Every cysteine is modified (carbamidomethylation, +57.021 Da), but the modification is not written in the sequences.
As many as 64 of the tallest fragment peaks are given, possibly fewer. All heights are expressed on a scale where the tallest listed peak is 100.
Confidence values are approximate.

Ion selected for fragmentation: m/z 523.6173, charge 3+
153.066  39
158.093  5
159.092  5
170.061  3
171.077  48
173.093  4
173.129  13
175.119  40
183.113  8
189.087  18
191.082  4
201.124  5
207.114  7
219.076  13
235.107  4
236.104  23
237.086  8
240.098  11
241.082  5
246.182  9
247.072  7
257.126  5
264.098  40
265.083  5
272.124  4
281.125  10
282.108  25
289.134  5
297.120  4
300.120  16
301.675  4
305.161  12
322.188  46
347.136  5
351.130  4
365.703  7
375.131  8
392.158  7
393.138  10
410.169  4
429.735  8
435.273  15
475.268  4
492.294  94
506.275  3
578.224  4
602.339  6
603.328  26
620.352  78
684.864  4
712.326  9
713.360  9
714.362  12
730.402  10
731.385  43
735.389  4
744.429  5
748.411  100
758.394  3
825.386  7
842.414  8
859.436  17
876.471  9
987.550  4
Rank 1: VTAYFDKGENVVVK 90%
Modified residues: none
Formula: C72H113N17O22
Calculated mass: 1567.8246 Da
Error: +3.5 ppm
Intensity explained: 5%
Cleavages seen: 6 of 13
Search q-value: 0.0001
Stretches of unproven order: A3-F5, D6-K7, G8-V11, V13-K14
Peak annotations: y3(2+) = 173.129; b2-H2O = 183.113; b2 = 201.124; y2 = 246.182; y12(2+) = 684.864; y13(2+) = 735.389; y7 = 744.429; y9 = 987.550

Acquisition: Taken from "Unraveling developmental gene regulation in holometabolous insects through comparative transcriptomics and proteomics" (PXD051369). The sample was obtained from Bombyx mori. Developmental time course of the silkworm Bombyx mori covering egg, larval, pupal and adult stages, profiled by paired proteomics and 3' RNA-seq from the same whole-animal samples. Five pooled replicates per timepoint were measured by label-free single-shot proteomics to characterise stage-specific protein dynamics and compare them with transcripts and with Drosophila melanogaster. Sample details: material: whole animal; time: egg, freshly laid (white); stage: egg. Digest: trypsin. The instrument was Orbitrap Exploris 480, and the fragmentation method was HCD.